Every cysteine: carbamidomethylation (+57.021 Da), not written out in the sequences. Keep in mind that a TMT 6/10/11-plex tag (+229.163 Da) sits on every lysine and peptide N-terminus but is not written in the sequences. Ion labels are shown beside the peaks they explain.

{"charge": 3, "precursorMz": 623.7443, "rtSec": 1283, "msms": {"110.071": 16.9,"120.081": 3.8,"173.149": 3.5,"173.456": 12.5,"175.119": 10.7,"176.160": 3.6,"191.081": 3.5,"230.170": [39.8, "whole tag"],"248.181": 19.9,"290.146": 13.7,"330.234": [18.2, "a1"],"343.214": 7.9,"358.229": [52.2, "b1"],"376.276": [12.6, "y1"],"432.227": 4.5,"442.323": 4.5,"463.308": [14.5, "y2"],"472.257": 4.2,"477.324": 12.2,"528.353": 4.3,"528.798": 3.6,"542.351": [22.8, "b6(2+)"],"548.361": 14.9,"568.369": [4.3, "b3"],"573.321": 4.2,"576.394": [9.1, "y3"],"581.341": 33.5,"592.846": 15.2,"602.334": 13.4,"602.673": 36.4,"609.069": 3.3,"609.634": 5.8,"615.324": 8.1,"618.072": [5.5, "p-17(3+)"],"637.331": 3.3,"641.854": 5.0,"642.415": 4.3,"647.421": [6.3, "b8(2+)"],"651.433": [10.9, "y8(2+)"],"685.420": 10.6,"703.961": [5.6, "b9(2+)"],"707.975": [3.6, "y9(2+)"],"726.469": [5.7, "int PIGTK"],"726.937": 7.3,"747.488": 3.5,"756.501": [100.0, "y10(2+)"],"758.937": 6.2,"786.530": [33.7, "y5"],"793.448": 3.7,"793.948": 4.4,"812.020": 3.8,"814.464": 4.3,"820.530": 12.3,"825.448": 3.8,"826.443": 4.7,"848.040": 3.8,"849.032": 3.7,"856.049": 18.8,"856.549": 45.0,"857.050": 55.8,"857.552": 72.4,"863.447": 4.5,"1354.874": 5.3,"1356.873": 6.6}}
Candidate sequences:
1. QPIGTKPLISK, firm
Molecular formula: C78[13C]12H156N17[15N]3O21 | Explained intensity: 38% | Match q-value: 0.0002 | From protein: Four and a half LIM domains protein 5 (FHL5, Q5TD97) | Position in protein: 135-145 | Taxon: Homo sapiens | Order taken from the database: G4-K6, P7-L8

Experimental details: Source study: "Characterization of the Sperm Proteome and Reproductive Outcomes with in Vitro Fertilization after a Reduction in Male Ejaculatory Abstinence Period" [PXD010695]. organism=Homo sapiens. Experimental condition: material: sperm from semen; clinical group: normal. Proteins were proteolysed with trypsin. Instrument: Orbitrap Fusion, HCD.